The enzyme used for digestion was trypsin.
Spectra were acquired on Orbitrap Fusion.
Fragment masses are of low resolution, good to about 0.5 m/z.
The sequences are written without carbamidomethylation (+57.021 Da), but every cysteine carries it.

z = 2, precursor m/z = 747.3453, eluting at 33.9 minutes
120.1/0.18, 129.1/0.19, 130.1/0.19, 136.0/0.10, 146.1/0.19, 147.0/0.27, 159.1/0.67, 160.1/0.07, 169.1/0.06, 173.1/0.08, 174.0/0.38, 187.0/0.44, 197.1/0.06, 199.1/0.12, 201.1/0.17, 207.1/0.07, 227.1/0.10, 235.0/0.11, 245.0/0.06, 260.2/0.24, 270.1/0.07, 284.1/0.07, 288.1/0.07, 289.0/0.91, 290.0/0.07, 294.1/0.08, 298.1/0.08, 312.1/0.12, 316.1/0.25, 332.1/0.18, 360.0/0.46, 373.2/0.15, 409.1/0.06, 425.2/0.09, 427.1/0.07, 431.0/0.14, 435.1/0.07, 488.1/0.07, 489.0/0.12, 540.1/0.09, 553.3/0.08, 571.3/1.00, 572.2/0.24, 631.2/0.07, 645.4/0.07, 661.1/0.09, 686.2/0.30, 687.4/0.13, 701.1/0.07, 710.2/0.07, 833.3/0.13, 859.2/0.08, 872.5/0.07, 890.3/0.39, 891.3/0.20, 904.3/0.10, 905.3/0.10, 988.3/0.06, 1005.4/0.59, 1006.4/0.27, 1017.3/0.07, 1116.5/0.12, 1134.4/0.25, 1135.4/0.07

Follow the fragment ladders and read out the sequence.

A precursor at m/z 747.3453 with charge 2+ means a neutral mass of 1492.676 Da.

With water plus a proton (19.018) as the starting point, the y ladder from the C-terminus reads:
y1 147.0: +128.0 = K/Q
y2 260.2: +113.2 = L/I
y3 373.2: +113.0 = L/I
y5 571.3: +198.1 = a gap consistent with P + T, or V + V
y6 686.2: +114.9 = D
y7 833.3: +147.1 = F
y8 890.3: +57.0 = G
y9 1005.4: +115.1 = D
y10 1134.4: +129.0 = E
Difference between MH+ and the last y ion: 359.3 = a gap that this step does not resolve

b series, reading in from the N-terminus, initial value a proton (1.007):
b? 174.0: +173.0 = a gap that this step does not resolve
b? 289.0: +115.0 = D
b? 360.0: +71.0 = A
b? 489.0: +129.0 = E
b? 661.1: +172.1 = a gap consistent with A + T, or D + G

From these steps alone: [173.0]DAEDGFD[198.1]LL(K/Q). L = Leu or Ile.

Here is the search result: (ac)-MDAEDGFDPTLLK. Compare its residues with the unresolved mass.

Gap 173.0 -> (ac)-M (173.051)
Gap 198.1 -> PT (198.100)
The peptide's calculated mass is 1492.676 Da.

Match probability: 0.99
Annotated peaks:
mz,ion
571.3,y5
289.0,b2
1005.4,y9
360.0,b3
890.3,y8
174.0,b1
686.2,y6
1006.4,y9 isotope
147.0,y1
1134.4,y10
572.2,y5 isotope
260.2,y2
891.3,y8 isotope
146.1,a1
120.1,F immonium
332.1,a3
373.2,y3
833.3,y7
687.4,y6 isotope
1116.5,y10-H2O
489.0,b4
661.1,b6
553.3,y5-H2O
1135.4,y10 isotope
988.3,y9-NH3